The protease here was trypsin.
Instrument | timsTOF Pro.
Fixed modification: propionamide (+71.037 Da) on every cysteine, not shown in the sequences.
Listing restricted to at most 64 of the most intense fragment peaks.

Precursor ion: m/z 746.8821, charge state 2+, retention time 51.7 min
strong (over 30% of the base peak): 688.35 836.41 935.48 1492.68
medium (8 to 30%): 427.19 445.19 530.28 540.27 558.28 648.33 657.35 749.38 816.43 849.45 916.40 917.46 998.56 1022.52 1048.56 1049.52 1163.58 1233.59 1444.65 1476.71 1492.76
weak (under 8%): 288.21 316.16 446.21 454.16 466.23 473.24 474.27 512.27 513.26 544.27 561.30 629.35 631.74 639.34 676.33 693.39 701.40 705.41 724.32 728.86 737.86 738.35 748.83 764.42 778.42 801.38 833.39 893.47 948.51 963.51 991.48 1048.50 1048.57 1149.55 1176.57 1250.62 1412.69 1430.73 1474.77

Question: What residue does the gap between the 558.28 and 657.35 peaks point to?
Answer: The residue matching the gap of 99.07 is valine (V), residue mass 99.07.

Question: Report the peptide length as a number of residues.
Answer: Its length is 14 residues.

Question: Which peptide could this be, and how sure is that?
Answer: ESLDLVSTSSEVAR
Confidence in the match: 99%

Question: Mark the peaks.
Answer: 427.19 (b4-18), 445.19 (b4), 474.27 (y4), 530.28 (a5), 540.27 (b5-18), 544.27 (y5-17), 558.28 (b5), 561.30 (y5), 629.35 (a6), 639.34 (b6-18), 648.33 (y6), 657.35 (b6), 737.86 (parent-18^2), 749.38 (y7), 836.41 (y8), 917.46 (y9-18), 935.48 (y9), 1048.56 (y10), 1163.58 (y11)

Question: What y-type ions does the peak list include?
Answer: y4, y5, y6, y7, y8, y9, y10 and y11.

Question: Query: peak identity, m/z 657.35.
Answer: At m/z 657.35 the ion is b6, which denotes the first 6 residues (ESLDLV), charge 1+.

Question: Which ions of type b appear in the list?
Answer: b4, b5 and b6.

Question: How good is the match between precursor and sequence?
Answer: Theoretical m/z = 746.8781, thus error = +5.3 ppm.